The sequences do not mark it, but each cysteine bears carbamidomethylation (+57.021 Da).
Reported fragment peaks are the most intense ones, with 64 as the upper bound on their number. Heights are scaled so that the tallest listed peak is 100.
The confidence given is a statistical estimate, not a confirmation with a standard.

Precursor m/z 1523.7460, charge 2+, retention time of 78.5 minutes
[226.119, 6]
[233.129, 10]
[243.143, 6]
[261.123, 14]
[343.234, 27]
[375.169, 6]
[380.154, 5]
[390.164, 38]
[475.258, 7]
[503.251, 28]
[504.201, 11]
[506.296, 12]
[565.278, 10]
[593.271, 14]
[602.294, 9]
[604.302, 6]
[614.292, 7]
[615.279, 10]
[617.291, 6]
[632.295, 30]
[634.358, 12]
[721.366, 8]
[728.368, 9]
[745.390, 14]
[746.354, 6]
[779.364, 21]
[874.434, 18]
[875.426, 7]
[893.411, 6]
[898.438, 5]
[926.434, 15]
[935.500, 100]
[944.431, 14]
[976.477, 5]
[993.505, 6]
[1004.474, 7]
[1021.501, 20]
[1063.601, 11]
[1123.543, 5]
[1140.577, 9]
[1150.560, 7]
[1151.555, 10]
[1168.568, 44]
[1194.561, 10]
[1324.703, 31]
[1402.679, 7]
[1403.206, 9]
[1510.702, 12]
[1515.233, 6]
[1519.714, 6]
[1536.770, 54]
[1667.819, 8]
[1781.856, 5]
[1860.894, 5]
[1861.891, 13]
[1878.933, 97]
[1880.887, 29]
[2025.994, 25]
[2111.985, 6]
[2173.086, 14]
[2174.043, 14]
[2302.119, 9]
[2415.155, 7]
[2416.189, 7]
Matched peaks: {"y9": 935.500, "y17": 1878.933, "y14": 1536.770, "b9": 1168.568, "internal PYE": 390.164, "y12": 1324.703, "b5": 632.295, "internal PYEI": 503.251, "y3": 343.234, "y18": 2025.994, "internal PYEIEF": 779.364, "b8": 1021.501, "b7": 874.434, "internal PGFGAY": 593.271, "b6": 745.390, "y19": 2173.086, "internal PY": 261.123, "y17-17": 1861.891, "y6": 634.358, "y4": 506.296, "b12": 1510.702, "y10": 1063.601, "y20^2": 1151.555, "internal PY-28": 233.129, "b5-17": 615.279, "y20": 2302.119, "internal PDNFK": 602.294, "a9": 1140.577, "b6-17": 728.368, "y15": 1667.819, "y24^2": 1402.679, "b9-18": 1150.560, "b5-18": 614.292, "y21": 2415.155, "b8-17": 1004.474, "b2": 243.143, "b2-17": 226.119, "internal NPY": 375.169, "p-17^2": 1515.233, "a8": 993.505, "b17": 2111.985, "y16": 1781.856, "y17-18": 1860.894}
Possible sequences:
1. KNPYEIEFFPNMPDNFKPGFGAYPVK (0.99)
Monoisotopic mass: 3045.4735 Da
Share of listed intensity explained: 81%
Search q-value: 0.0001
Precursor neutral mass: 3045.477 Da
Order not fixed by the main ion series: K1-N2, P3-E5, P13-D14, N15-F16, P18-F20, G21-A22, P24-K26

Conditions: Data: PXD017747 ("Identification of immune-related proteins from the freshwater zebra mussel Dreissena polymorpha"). Derived from Dreissena polymorpha. Enzyme: trypsin. Source instrument: Q Exactive HF.